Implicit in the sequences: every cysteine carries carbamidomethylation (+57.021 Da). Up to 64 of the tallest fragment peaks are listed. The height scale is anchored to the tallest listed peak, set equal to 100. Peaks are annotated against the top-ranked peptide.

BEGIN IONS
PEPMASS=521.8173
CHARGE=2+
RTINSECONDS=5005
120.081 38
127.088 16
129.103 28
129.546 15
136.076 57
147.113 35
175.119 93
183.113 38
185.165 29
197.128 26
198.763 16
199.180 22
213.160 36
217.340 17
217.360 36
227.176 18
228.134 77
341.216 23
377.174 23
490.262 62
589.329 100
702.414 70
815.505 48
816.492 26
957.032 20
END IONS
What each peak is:
589.329 → y5+
175.119 → y1+
228.134 → b3+
702.414 → y6+
490.262 → y4+
815.505 → y7+
213.160 → int(VL)
185.165 → int(VL-CO)
377.174 → y3+
341.216 → b4+
199.180 → int(LL-CO)
227.176 → int(LL)
Suggested sequence: GAVLLVLSDR, 99%
Formula: C46H83N13O14; Calculated monoisotopic mass: 1041.6182 Da; Precursor mass error: +1.7 ppm; Intensity explained: 62%; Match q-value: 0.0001; Protein: Glutamate synthase [NADPH] large chain (gltB, B4EXM7); Protein's organism: Proteus mirabilis; Neutral mass: 1041.620 Da; Order taken from the database: G1-V3, S8-D9

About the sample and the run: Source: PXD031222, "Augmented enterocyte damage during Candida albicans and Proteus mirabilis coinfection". The study covers Candida albicans and Proteus mirabilis HI4320. Sample conditions: strain: HI4320; medium: KBM cell culture medium; treatment: none (unconditioned medium); time: 5 h. Cleavage enzyme: trypsin. Acquired on Q Exactive HF.